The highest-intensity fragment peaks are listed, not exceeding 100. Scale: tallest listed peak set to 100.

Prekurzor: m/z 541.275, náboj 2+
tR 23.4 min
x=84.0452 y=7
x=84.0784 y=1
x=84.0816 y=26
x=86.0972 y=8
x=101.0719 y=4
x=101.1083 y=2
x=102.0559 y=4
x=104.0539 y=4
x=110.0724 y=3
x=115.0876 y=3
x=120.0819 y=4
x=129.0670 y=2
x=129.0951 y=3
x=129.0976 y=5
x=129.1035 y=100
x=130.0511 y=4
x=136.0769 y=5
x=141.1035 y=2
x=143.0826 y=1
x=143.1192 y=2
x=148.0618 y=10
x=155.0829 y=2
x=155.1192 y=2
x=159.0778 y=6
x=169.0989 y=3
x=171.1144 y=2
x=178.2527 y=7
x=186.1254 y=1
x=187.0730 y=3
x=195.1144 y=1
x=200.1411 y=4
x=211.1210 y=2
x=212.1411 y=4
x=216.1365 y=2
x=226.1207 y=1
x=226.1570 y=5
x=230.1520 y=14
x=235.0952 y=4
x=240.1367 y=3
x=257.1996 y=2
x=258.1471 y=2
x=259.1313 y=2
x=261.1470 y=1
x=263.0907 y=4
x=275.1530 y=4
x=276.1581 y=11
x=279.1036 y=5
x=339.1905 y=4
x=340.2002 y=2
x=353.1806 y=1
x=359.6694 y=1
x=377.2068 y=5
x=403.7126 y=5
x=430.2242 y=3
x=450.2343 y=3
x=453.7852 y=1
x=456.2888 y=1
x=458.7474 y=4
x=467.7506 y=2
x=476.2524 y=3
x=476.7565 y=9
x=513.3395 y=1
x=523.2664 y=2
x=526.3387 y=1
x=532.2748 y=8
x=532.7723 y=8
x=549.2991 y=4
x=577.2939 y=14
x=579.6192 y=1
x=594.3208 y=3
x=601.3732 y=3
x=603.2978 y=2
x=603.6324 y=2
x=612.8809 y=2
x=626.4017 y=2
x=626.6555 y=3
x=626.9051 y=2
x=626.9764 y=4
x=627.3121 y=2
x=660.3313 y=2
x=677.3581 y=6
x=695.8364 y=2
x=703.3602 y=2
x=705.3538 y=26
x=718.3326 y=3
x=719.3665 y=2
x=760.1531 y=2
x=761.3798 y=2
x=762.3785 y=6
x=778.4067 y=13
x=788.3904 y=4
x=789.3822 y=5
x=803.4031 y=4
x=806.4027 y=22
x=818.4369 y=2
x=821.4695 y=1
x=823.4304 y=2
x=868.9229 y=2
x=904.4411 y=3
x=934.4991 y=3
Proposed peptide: RSWFQTKE - strong, 95%
Mods: none
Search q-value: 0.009
Organism: Homo sapiens
Observed mass: 1080.535 Da
Marked peaks:
84.0452 E-H2O immonium
84.0816 K-NH3 immonium
101.0719 Q immonium
101.1083 K immonium
102.0559 E immonium
120.0819 F immonium
130.0511 y1-H2O
148.0618 y1
258.1471 y2-H2O
259.1313 y2-NH3
276.1581 y2
353.1806 b5++
377.2068 y3
430.2242 b3
458.7474 b7-H2O++
467.7506 b7++
532.2748 precursor-H2O++
532.7723 precursor-NH3++
549.2991 a4
577.2939 b4
677.3581 a5
705.3538 b5
778.4067 a6
788.3904 b6-H2O
789.3822 b6-NH3
806.4027 b6
934.4991 b7

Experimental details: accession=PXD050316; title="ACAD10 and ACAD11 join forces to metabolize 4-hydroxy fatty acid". Species: Homo sapiens. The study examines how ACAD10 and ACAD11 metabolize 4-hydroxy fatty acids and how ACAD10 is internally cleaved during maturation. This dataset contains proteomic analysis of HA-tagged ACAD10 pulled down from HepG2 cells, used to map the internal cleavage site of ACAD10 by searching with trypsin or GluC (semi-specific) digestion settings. Recorded for this sample: material: cell lysate affinity pull-down; extract: anti-HA pull-down. The protease used was Glu-C. Mass spectrometer: Orbitrap Fusion Lumos. Fragmentation method: HCD.